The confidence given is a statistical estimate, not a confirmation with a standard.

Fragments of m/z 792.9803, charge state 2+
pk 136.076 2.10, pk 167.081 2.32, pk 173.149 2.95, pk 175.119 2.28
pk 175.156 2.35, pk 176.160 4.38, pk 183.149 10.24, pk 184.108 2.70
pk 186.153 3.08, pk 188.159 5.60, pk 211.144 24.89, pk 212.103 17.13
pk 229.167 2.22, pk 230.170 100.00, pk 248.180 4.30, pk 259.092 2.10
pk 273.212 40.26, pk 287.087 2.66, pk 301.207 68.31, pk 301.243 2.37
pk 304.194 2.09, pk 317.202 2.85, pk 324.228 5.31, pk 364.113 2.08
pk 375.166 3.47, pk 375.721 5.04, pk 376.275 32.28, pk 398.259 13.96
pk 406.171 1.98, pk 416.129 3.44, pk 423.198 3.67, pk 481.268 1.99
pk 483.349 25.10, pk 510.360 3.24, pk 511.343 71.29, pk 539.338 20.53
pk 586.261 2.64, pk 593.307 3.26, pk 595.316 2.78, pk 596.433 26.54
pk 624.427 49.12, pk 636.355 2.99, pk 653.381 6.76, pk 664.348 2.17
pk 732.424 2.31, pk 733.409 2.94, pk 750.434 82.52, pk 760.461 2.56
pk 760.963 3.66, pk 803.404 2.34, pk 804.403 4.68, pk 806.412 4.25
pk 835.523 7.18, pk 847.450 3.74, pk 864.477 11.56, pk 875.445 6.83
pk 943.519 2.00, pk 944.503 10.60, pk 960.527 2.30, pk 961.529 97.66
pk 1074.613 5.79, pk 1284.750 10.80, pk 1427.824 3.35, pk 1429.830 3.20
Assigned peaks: {"376.275": "y1 +K[+229.1629]", "539.338": "y2 +Y", "653.381": "y3 +N", "750.434": "y4 +P", "864.477": "y5 +N", "961.529": "y6 +P", "481.268": "y6++", "1074.613": "y7 +I", "1284.750": "y9 +PL", "301.207": "b1 +[+229.1629]-A", "398.259": "b2 +P", "511.343": "b3 +L", "624.427": "b4 +I", "835.523": "b6 +PN", "636.355": "y3-NH3", "732.424": "y4-H2O", "733.409": "y4-NH3", "847.450": "y5-NH3", "944.503": "y6-NH3", "273.212": "a1", "483.349": "a3", "596.433": "a4", "183.149": "int. PL-CO", "184.108": "int. PN-CO", "211.144": "int. PL", "212.103": "int. PN", "324.228": "int. PLI", "375.166": "int. PNY", "423.198": "int. PNPN", "586.261": "int. PNPNY", "136.076": "Y immonium", "230.170": "intact tag"}
Peptide call: [+229.1629]-APLIPNPNYK[+229.1629]
Reliability: near certain
Modifications: a TMT 6/10/11-plex tag on the N-terminus and a TMT 6/10/11-plex tag on K10; Monoisotopic mass: 1583.9441 Da; Precursor error: +1.2 ppm; Explained intensity: 88%; Backbone bonds with an ion: 9 of 9; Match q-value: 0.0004; Order not shown by the fragments: none

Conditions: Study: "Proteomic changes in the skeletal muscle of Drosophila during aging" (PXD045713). The sample was taken from Drosophila melanogaster. Experimental condition: run type: fraction series; strain: w1118; material: thorax (skeletal muscle), male; mixed conditions: age 1 week and 8 weeks; fraction: 8. Proteolytic enzyme: trypsin. Mass spectrometer Orbitrap Fusion, fragmentation HCD.